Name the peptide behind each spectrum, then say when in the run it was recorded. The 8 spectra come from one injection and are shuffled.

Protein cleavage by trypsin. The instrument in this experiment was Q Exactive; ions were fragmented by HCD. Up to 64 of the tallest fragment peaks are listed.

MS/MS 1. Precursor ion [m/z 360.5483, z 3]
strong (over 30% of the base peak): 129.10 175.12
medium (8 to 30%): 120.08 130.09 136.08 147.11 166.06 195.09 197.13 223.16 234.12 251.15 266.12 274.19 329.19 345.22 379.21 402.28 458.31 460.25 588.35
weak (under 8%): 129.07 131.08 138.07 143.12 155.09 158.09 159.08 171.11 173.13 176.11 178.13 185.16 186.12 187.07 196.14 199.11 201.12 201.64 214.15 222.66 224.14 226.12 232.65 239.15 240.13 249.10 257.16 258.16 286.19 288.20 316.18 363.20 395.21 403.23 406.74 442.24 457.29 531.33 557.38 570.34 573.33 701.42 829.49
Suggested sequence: LHQIGEVRK
Chance of being right: 99%
Labelled peaks: 129.10: y1-18 | 130.09: y1-17 | 147.11: y1 | 201.64: y3^2+ | 223.16: a2 | 251.15: b2 | 257.16: y4-18^2+ | 286.19: y2-17 | 379.21: b3 | 402.28: y3 | 406.74: y7-17^2+ | 442.24: internal GEVR | 531.33: y4 | 570.34: y5-18 | 588.35: y5 | 829.49: y7
RT (min): 38.9

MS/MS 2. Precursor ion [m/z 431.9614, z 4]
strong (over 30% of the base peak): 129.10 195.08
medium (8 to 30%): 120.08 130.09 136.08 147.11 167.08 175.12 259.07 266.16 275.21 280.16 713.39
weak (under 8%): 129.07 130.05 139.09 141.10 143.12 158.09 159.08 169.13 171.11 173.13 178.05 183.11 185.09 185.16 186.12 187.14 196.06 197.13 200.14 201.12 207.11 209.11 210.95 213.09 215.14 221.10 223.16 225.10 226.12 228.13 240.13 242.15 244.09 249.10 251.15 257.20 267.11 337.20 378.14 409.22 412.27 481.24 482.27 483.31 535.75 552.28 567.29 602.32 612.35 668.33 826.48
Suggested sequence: EM(ox)LNEEHLTEAHKK
Chance of being right: 99%
Labelled peaks: 129.10: y1-18 | 130.09: y1-17 | 147.11: y1 | 213.09: b2-64 | 242.15: y4^2+ | 257.20: y2-18 | 259.07: b2-18 | 275.21: y2 | 412.27: y3 | 482.27: y8^2+ | 483.31: y4 | 602.32: y10-18^2+ | 612.35: y5 | 668.33: y11^2+ | 713.39: y6 | 826.48: y7
RT (min): 39.5

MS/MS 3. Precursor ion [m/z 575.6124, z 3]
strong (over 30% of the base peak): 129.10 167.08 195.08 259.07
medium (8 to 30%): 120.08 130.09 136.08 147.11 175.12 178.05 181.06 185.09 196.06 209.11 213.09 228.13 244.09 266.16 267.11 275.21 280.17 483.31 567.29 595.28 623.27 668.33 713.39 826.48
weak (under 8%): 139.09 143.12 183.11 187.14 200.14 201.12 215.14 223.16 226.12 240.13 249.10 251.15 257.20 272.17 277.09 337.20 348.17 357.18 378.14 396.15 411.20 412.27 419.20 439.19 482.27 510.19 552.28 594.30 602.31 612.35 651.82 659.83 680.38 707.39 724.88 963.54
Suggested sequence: EM(ox)LNEEHLTEAHKK
Chance of being right: 99%
Labelled peaks: 129.10: y1-18 | 130.09: y1-17 | 147.11: y1 | 213.09: b2-64 | 257.20: y2-18 | 259.07: b2-18 | 275.21: y2 | 277.09: b2 | 337.20: internal AHK | 357.18: internal LNE | 378.14: internal EEH-18 | 396.15: internal EEH | 412.27: y3 | 439.19: internal TEAH | 482.27: y8^2+ | 483.31: y4 | 602.31: y10-18^2+ | 612.35: y5 | 659.83: y11-17^2+ | 668.33: y11^2+ | 713.39: y6 | 724.88: y12^2+ | 826.48: y7 | 963.54: y8
RT (min): 39.5

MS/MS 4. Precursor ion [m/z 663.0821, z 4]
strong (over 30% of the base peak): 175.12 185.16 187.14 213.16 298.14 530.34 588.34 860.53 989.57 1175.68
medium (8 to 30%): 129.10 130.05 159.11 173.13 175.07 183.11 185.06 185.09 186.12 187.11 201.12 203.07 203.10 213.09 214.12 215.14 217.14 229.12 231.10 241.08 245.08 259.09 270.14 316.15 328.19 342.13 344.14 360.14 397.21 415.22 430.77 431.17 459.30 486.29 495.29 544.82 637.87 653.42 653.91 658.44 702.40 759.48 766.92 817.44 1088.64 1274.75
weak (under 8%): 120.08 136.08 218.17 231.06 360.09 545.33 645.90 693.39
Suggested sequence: VIDSLDDEETEEVSVETTKAGVKR
Chance of being right: 99%
Labelled peaks: 159.11: internal VS-28 | 173.13: internal SL-28 | 175.07: internal DS-28 | 175.12: y1 | 183.11: internal SL-18 | 185.06: internal DS-18 | 185.09: internal TT-18 | 185.16: a2 | 187.11: internal VS | 201.12: internal SL | 203.07: internal DS | 203.10: internal TT | 213.09: internal ET-18 | 213.16: b2 | 229.12: internal ID | 231.06: internal DD | 231.10: internal ET | 241.08: internal EE-18 | 245.08: internal DE | 259.09: internal EE | 298.14: internal IDS-18 | 316.15: internal IDS | 328.19: b3 | 344.14: internal LDD | 397.21: b4-18 | 415.22: b4 | 430.77: y8^2+ | 431.17: internal DSLD | 459.30: y4 | 486.29: y9-18^2+ | 495.29: y9^2+ | 530.34: y5 | 544.82: y10^2+ | 588.34: y11^2+ | 637.87: y12^2+ | 658.44: y6 | 693.39: y13-18^2+ | 702.40: y13^2+ | 759.48: y7 | 766.92: y14^2+ | 817.44: y15^2+ | 860.53: y8 | 989.57: y9 | 1088.64: y10 | 1175.68: y11 | 1274.75: y12
RT (min): 35.9

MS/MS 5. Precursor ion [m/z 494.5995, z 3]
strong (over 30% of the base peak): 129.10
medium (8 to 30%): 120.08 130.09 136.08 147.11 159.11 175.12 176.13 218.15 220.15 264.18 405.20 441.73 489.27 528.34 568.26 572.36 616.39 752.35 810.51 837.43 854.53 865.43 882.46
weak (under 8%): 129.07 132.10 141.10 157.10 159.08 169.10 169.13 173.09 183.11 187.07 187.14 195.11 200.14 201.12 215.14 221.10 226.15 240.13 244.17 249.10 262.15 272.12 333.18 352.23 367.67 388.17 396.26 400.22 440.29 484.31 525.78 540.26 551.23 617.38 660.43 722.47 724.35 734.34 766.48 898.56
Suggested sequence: (pyro)-QHRYPSLKGVDAK
Chance of being right: 99%
Labelled peaks: 129.10: y1-18 | 130.09: y1-17 | 136.08: imm Y | 147.11: y1 | 200.14: y2-18 | 201.12: y2-17 | 218.15: y2 | 221.10: a2 | 249.10: b2 | 272.12: internal GVD | 333.18: y3 | 367.67: b6-18^2+ | 388.17: b3-17 | 400.22: internal KGVD | 405.20: b3 | 489.27: y5 | 525.78: b9^2+ | 551.23: b4-17 | 568.26: b4 | 724.35: a6 | 734.34: b6-18 | 752.35: b6 | 837.43: a7 | 865.43: b7
RT (min): 38.2

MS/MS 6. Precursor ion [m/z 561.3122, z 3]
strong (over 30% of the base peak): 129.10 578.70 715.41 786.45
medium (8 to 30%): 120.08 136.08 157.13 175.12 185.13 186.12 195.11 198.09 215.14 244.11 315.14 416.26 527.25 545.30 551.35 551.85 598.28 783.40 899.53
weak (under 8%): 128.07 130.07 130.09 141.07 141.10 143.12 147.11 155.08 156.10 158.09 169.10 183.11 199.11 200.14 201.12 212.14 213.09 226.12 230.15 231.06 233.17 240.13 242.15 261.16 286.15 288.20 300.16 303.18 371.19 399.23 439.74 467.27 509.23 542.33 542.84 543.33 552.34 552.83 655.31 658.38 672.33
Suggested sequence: (pyro)-QATKDAGKIAGLEIQR
Chance of being right: 99%
Labelled peaks: 155.08: a2 | 158.09: y1-17 | 175.12: y1 | 242.15: internal IAG | 286.15: y2-17 | 300.16: internal GLE | 303.18: y2 | 371.19: internal EIQ | 399.23: y3-17 | 416.26: y3 | 439.74: b9-18^2+ | 509.23: b5-18 | 527.25: b5 | 545.30: y4 | 598.28: b6 | 658.38: y5 | 715.41: y6 | 783.40: b8 | 786.45: y7 | 899.53: y8
RT (min): 33.5

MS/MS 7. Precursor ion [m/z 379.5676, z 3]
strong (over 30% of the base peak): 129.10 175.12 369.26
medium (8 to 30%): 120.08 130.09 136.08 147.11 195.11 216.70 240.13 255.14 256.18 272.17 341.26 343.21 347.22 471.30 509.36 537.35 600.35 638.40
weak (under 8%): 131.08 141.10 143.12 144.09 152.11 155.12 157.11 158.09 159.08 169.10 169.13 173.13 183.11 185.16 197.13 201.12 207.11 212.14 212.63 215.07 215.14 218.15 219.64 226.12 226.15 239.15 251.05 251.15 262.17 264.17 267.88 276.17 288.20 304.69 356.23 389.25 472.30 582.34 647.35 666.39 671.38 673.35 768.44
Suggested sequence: RVIPAEKAPR
Chance of being right: 99%
Labelled peaks: 120.08: b2-17^2+ | 157.11: y1-18 | 158.09: y1-17 | 175.12: y1 | 239.15: b2-17 | 255.14: y2-17 | 256.18: b2 | 272.17: y2 | 341.26: a3 | 343.21: y3 | 369.26: b3 | 471.30: y4 | 509.36: a5 | 537.35: b5 | 582.34: y5-18 | 600.35: y5 | 638.40: a6 | 666.39: b6 | 671.38: y6 | 768.44: y7
RT (min): 37.4

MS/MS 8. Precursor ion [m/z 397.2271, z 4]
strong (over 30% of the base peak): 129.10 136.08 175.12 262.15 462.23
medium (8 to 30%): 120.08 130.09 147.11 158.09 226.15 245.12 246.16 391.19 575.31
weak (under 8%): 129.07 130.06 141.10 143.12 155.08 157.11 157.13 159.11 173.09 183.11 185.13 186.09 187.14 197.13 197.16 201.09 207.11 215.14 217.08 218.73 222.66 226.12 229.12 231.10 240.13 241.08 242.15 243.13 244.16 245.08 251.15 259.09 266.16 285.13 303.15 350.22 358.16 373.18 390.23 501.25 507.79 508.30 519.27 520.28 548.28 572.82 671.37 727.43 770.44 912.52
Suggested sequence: KKIDELQGVIAESR
Chance of being right: 99%
Labelled peaks: 129.10: b2^2+ | 157.11: y1-18 | 157.13: internal IA-28 | 158.09: y1-17 | 173.09: internal AE-28 | 175.12: y1 | 185.13: internal IA | 186.09: internal QG | 201.09: internal AE | 215.14: internal EL-28 | 217.08: internal ES | 229.12: internal ID | 242.15: internal LQ | 243.13: internal EL | 245.08: internal DE | 245.12: y2-17 | 262.15: y2 | 358.16: internal IDE | 373.18: y3-18 | 391.19: y3 | 462.23: y4 | 575.31: y5 | 727.43: b6 | 912.52: b8
RT (min): 73.8